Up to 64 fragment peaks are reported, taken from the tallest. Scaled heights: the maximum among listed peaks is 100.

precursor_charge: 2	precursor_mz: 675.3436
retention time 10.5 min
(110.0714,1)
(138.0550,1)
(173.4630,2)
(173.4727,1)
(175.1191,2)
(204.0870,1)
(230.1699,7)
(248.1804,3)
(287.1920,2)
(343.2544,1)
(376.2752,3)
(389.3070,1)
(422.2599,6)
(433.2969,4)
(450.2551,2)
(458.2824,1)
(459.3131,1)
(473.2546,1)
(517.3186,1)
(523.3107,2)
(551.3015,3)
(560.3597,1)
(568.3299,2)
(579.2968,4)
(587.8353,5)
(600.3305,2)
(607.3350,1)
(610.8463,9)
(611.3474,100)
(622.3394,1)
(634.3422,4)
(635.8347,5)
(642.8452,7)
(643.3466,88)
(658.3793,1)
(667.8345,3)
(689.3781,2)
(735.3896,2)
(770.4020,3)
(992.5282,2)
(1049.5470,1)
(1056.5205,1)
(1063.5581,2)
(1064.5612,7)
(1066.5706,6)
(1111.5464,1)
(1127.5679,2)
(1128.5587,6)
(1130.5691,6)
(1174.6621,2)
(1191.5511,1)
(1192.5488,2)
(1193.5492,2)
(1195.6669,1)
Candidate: (+229.16)-GYEM(+15.99)TM(+15.99)K(+229.16) - 90%
Precursor mass error: -3.4 ppm
Share of listed intensity explained: 36%
Cleavages seen: 5 of 6
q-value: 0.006
Measured neutral mass: 1348.673 Da
Order taken from the database: M4-T5
Matched peaks: 230.1699 [intact tag], 287.1920 [b1+], 376.2752 [y1+], 422.2599 [a2+], 450.2551 [b2+], 459.3131 [y2-CH4SO+], 523.3107 [y2+], 551.3015 [a3+], 560.3597 [y3-CH4SO+], 579.2968 [b3+], 607.3350 [y3-NH3+], 643.3466 [precursor-CH4SO++]

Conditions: Origin (species): Thermochaetoides thermophila. Sample details: strain: CGMCC 3.17990; material: mycelium; medium: CCM medium; time: 3 days growth; temperature: 30, 50 and 55 °C mixed in one TMT set; fraction: 15. Cleavage enzyme: trypsin. Mass spectrometer Q Exactive Plus, fragmentation HCD.